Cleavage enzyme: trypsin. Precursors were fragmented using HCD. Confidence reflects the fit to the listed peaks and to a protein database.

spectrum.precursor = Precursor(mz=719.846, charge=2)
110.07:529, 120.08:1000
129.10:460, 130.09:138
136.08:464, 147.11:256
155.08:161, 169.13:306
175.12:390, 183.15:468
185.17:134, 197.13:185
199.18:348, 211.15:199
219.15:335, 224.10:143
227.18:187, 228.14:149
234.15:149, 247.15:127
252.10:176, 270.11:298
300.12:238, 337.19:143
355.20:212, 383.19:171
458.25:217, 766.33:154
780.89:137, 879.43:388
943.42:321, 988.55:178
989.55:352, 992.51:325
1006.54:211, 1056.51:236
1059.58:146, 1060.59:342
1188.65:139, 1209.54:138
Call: N[+0.9840]GPIILEM[+15.9949]DTYR 50%
Measured neutral mass: 1437.677 Da
Fragment annotation: 136.08 = imm. Y, 175.12 = y1, 252.10 = b3-H2O, 270.11 = b3, 355.20 = a4, 383.19 = b4, 766.33 = y6-CH4SO, 879.43 = y7-CH4SO, 943.42 = y7, 992.51 = y8-CH4SO, 1056.51 = y8